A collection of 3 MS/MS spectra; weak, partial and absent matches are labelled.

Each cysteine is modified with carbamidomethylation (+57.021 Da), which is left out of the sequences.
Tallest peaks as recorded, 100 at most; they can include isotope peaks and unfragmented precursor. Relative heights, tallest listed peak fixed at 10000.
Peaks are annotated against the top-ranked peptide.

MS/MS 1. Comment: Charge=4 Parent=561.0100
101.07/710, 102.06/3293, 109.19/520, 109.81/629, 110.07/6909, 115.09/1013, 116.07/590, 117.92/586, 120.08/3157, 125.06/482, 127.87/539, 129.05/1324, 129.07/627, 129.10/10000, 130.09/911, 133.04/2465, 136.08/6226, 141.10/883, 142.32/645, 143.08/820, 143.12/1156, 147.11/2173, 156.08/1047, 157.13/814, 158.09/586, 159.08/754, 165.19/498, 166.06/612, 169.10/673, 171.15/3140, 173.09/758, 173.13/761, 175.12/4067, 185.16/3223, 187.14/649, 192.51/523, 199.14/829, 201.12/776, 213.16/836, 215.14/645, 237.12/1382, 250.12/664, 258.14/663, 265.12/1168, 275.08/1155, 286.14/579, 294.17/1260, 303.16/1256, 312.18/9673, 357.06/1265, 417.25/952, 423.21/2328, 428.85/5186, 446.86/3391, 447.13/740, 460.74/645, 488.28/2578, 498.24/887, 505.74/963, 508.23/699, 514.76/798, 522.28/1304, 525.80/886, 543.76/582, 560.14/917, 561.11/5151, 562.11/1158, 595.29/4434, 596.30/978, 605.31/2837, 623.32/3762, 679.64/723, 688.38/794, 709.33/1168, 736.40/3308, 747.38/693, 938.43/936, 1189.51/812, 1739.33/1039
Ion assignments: 175.12: y1 +R; 312.18: y2 +H; 498.24: y4 +AD; 595.29: y5 +P; 709.33: y6 +N; 938.43: y9 +ASA; 294.17: b2 +RH; 423.21: b3 +E; 522.28: b4 +V; 623.32: b5 +T; 736.40: b6 +I; 505.74: b8^2+ +CN; 158.09: y1-17; 605.31: b5-18; 303.16: b5-18^2+; 141.10: internal PA-28; 159.08: internal AS; 169.10: internal PA; 173.13: internal VT-28; 187.14: internal TI-28; 201.12: internal VT; 215.14: internal TI; 275.08: internal CN; 102.06: Imm-E; 110.07: Imm-H; 133.04: Imm-C(cam); 136.08: Imm-Y; 596.30: y5 isotope
Peptide matches:
1) RHEVTICNYEASANPADHR with an M+1 precursor, probability 0.75
2) RHEVTICN[Deamidated]YEASANPADHR, probability 0.15
Deamidation and a 13C precursor both add about 1 Da.

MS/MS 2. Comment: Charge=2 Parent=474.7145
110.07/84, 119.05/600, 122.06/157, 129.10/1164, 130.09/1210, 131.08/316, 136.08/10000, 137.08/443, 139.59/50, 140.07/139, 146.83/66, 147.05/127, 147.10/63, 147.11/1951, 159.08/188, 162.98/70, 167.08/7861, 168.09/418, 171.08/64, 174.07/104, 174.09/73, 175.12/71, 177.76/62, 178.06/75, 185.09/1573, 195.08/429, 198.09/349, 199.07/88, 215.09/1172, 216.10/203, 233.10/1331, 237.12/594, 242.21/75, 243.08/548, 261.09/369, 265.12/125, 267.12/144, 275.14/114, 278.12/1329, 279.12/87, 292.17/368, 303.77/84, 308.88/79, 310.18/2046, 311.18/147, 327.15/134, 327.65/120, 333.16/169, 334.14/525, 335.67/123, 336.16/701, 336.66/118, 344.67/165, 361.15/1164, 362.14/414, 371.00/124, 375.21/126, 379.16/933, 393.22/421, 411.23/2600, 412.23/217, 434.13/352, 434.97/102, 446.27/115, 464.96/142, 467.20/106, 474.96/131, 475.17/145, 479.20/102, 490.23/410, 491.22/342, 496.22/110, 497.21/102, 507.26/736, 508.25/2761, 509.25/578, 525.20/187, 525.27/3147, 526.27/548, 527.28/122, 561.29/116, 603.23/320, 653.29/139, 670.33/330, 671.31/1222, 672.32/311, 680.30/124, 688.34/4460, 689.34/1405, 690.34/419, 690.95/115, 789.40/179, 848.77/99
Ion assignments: 147.11: y1 +K; 310.18: y2 +Y; 411.23: y3 +T; 525.27: y4 +N; 688.34: y5 +Y; 344.67: y5^2+; 261.09: b2 +EM; 129.10: y1-18; 130.09: y1-17; 292.17: y2-18; 393.22: y3-18; 507.26: y4-18; 508.25: y4-17; 670.33: y5-18; 671.31: y5-17; 335.67: y5-18^2+; 336.16: y5-17^2+; 243.08: b2-18; 233.10: a2; 198.09: internal NT-18; 216.10: internal NT; 237.12: internal TY-28; 265.12: internal TY; 278.12: internal YN; 361.15: internal YNT-18; 379.16: internal YNT; 136.08: Imm-Y; 137.08: Imm-Y isotope; 279.12: internal YN isotope; 311.18: y2 isotope; 336.66: y5-17^2+ isotope; 412.23: y3 isotope; 509.25: y4-17 isotope; 526.27: y4 isotope; 527.28: y4 2nd isotope; 689.34: y5 isotope; 690.34: y5 2nd isotope
Peptide matches:
1) EMYNTYK, probability 0.99

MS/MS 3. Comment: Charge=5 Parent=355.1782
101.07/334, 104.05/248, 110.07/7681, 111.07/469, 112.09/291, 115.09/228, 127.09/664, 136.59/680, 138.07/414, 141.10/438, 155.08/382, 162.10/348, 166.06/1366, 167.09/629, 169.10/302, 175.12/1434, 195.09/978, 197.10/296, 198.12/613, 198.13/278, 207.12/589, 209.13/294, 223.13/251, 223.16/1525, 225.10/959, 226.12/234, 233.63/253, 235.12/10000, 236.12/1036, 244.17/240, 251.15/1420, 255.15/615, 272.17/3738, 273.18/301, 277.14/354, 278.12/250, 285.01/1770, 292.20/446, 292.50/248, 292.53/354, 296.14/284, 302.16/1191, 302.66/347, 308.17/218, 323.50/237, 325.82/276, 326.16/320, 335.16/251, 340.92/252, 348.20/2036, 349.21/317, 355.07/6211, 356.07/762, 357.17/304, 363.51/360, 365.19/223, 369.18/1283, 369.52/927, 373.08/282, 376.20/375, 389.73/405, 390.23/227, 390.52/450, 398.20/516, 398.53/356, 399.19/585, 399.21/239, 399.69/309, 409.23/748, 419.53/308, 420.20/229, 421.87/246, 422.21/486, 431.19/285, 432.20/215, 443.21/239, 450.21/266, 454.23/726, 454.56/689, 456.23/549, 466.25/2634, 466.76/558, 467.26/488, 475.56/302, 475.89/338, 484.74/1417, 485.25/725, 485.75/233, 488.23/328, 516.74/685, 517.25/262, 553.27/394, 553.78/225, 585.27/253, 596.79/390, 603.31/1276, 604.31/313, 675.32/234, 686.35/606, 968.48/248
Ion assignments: 175.12: y1 +R; 272.17: y2 +P; 136.59: y2^2+; 409.23: y3 +H; 466.25: y4 +G; 233.63: y4^2+; 603.31: y5 +H; 302.16: y5^2+; 488.23: y8^2+ +PQM[Oxidation]; 325.82: y8^3+; 516.74: y9^2+ +G; 419.53: y11^3+ +SH; 443.21: y12^3+ +A; 475.56: y13^3+ +P; 235.12: b2 +PH; 348.20: b3 +L; 223.13: b4^2+ +P; 399.21: b8^2+; 255.15: y2-17; 686.35: y6-64; 431.19: y7-17^2+; 456.23: y8-64^2+; 968.48: y9-64; 484.74: y9-64^2+; 207.12: a2; 127.09: internal GP-28; 141.10: internal PA-28; 155.08: internal GP; 167.09: internal HG-28; 169.10: internal PA; 195.09: internal HG; 197.10: internal SH-28; 198.12: internal PQ-28; 223.16: internal HL-28; 225.10: internal SH; 226.12: internal PQ; 251.15: internal HL; 278.12: internal ASH-18; 296.14: internal ASH; 420.20: internal HGPQ; 450.21: internal PASHG; 101.07: Imm-Q; 104.05: Imm-M; 110.07: Imm-H; 112.09: Imm-R-17; 111.07: Imm-H isotope; 236.12: b2 isotope; 273.18: y2 isotope; 302.66: y5^2+ isotope; 326.16: y8^3+ isotope; 349.21: b3 isotope; 467.26: y4 isotope; 475.89: y13^3+ isotope; 485.25: y9-64^2+ isotope; 485.75: y9-64^2+ 2nd isotope; 517.25: y9^2+ isotope; 604.31: y5 isotope
Peptide matches:
1) PHLPASHGPQM[Oxidation]HGHPR, probability 0.99

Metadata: Taxon: Homo sapiens. Digestion enzyme: trypsin. Fragmentation mode: HCD.